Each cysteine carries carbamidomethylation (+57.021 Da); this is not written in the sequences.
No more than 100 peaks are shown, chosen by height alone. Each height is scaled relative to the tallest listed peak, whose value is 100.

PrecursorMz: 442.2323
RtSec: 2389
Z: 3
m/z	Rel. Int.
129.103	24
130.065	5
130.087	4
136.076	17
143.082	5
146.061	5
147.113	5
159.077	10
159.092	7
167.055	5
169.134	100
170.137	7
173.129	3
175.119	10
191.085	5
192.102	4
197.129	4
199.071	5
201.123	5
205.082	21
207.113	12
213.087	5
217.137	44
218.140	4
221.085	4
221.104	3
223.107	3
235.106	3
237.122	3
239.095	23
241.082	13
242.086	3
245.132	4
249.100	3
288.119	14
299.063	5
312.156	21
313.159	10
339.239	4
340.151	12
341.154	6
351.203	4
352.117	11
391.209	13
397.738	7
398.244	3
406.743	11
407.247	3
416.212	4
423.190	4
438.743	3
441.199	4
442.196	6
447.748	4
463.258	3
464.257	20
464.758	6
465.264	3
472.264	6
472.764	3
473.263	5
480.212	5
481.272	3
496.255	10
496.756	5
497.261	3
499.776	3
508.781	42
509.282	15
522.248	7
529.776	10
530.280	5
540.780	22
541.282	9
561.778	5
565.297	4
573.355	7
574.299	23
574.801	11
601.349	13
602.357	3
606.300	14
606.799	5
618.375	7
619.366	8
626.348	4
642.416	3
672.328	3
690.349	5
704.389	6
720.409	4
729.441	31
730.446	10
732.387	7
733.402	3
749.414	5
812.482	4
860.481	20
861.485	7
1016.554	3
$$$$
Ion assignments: 205.082 y2, 352.117 y3, 480.212 y4, 690.349 y6, 540.780 y9++, 606.300 y10++, 245.132 b2, 732.387 b6, 288.119 y3-CH4SO, 416.212 y4-CH4SO, 626.348 y6-CH4SO, 1016.554 y9-CH4SO, 508.781 y9-CH4SO++, 574.299 y10-CH4SO++, 217.137 a2, 704.389 a6, 218.140 a2 iso1, 509.282 y9-CH4SO++ iso1, 541.282 y9++ iso1, 574.801 y10-CH4SO++ iso1, 606.799 y10++ iso1
Ranking:
* LMSFRPIKM(ox)DA (highly likely)
Elemental formula: C58H97N15O16S2 | Theoretical neutral mass: 1323.6679 Da | Explained intensity: 29% | Bond coverage: 7 of 10 | Protein: Beta-crystallin B1 (CRYBB1, P53674) | Protein positions: 136-146 | Neutral mass: 1323.675 Da | Cleavage: one end was not made by the enzyme

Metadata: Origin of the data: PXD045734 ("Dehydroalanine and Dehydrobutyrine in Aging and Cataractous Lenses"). Species sampled: Homo sapiens. Recorded for this sample: material: lens fiber cells; extract: urea-insoluble fraction; lens region: cortex. The protease here was trypsin. Note that the data were acquired on Q Exactive with HCD fragmentation.